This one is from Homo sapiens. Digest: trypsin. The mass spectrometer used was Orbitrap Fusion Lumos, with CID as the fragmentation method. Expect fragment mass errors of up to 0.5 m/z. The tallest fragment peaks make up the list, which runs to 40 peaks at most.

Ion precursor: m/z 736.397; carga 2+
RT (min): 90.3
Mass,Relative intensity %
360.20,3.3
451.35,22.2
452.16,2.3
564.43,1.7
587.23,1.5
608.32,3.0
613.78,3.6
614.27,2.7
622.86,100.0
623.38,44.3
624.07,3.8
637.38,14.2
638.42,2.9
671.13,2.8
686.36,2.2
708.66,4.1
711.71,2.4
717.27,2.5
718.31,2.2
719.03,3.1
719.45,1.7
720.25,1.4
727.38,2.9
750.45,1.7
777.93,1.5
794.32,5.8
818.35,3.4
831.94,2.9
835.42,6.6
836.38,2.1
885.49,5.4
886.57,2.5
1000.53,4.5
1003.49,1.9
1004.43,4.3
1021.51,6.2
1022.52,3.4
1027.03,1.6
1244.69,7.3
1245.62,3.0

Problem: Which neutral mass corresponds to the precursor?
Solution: Applying (m/z − 1.00728) × 2 yields 1470.779 Da.

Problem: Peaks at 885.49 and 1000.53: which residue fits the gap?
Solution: A gap of 115.04 fits aspartate (D), residue mass 115.03.

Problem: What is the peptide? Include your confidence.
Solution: NLPFDFTWK[+304.2071]
Confidence: confident

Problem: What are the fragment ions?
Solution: 451.35 (y1) | 452.16 (y1+i) | 587.23 (b5) | 622.86 (y7^2) | 637.38 (y2) | 638.42 (y2+i) | 717.27 (b6-17) | 727.38 (precursor-18^2) | 818.35 (b7-17) | 835.42 (b7) | 836.38 (b7+i) | 885.49 (y4) | 886.57 (y4+i) | 1000.53 (y5) | 1003.49 (b8-18) | 1004.43 (b8-17) | 1021.51 (b8) | 1022.52 (b8+i) | 1244.69 (y7) | 1245.62 (y7+i)

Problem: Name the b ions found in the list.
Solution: b5, b7 and b8.

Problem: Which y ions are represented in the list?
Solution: y1, y2, y4, y5 and y7.